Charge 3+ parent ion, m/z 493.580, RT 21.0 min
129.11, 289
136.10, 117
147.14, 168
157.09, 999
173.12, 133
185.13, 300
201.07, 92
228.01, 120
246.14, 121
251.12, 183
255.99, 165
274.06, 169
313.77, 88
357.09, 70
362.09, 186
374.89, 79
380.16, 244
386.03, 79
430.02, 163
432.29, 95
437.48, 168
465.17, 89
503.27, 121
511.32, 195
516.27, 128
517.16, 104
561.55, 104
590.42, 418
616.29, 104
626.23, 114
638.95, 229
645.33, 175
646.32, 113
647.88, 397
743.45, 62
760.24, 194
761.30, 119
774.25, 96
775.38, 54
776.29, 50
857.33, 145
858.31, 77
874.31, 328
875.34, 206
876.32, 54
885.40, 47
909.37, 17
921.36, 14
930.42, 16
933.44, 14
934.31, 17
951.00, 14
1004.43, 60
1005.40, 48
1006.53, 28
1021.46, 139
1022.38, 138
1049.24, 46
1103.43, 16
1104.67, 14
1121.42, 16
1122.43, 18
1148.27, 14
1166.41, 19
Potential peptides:
1. ALDGTFNDENRVK (very strong, 99%)
Molecular formula: C62H99N19O23; Theoretical neutral mass: 1477.7161 Da; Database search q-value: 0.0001; Observed mass: 1477.718 Da
Fragment ions:
ion	m/z
y1-H2O	129.11
y1	147.14
a2	157.09
b2	185.13
y2	246.14
b4	357.09
y9+++	374.89
y11+++	432.29
y8++	511.32
y4	516.27
y9++	561.55
y10++	590.42
y11-H2O++	638.95
y5	645.33
y11++	647.88
y6	760.24
y6 M+1	761.30
y7-NH3	857.33
y7-NH3 M+1	858.31
y7	874.31
y7 M+1	875.34
y8-NH3	1004.43
y8-NH3 M+1	1005.40
y8	1021.46
y9	1122.43

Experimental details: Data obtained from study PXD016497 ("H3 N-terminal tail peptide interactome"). The analysed material came from Xenopus laevis. Sample conditions: material: egg extract; extract: biotinylated H3.3 N-terminal tail peptide pull-down, streptavidin beads. Protein cleavage by trypsin. The peptide ions were fragmented by HCD; the mass spectrometer was Orbitrap Fusion. Fragments were measured at unit resolution, so match them within 0.5 m/z.